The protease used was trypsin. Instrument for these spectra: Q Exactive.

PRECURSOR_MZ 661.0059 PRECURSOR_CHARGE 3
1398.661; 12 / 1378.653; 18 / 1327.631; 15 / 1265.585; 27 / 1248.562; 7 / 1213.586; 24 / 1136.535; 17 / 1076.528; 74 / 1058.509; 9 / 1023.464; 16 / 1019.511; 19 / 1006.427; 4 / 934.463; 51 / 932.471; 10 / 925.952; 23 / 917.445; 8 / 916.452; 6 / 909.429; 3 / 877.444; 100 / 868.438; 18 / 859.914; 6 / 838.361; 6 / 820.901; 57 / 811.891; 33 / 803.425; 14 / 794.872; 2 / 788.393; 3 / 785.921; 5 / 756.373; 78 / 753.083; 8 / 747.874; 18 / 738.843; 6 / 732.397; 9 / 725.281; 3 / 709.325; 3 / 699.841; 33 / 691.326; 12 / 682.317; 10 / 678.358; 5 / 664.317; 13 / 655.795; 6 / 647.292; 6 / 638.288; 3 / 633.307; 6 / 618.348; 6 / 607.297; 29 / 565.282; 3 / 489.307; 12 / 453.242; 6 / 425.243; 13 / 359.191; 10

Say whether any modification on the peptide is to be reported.
No.

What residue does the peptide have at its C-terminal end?
Lysine, K.

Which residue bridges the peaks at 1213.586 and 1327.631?
With a residue mass of 114.043, asparagine (N) matches the gap of 114.045.

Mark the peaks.
489.307  y4
618.348  y5 +E
732.397  y6 +N
803.425  y7 +A
932.471  y8 +E
1019.511  y9 +S
1076.528  y10 +G
1213.586  y11 +H
607.297  y11++
1327.631  y12 +N
664.317  y12++
1398.661  y13 +A
699.841  y13++
756.373  y14++ +L
820.901  y15++ +E
877.444  y16++ +L
934.463  y17++ +N
453.242  b8++
359.191  y3-NH3
1058.509  y10-H2O
691.326  y13-NH3++
747.874  y14-NH3++
811.891  y15-H2O++
868.438  y16-H2O++
925.952  y17-NH3++
909.429  b17-NH3++

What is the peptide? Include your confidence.
1) LNLELANHGSEANELQTK	0.99

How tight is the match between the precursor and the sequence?
Theoretical m/z 661.0044; mass error +2.3 ppm.

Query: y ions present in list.
y4, y5, y6, y7, y8, y9, y10, y11, y12, y13, y14, y15, y16 and y17.

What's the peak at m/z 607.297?
At m/z 607.297 the ion is y11++, which denotes the last 11 residues (HGSEANELQTK), charge 2+.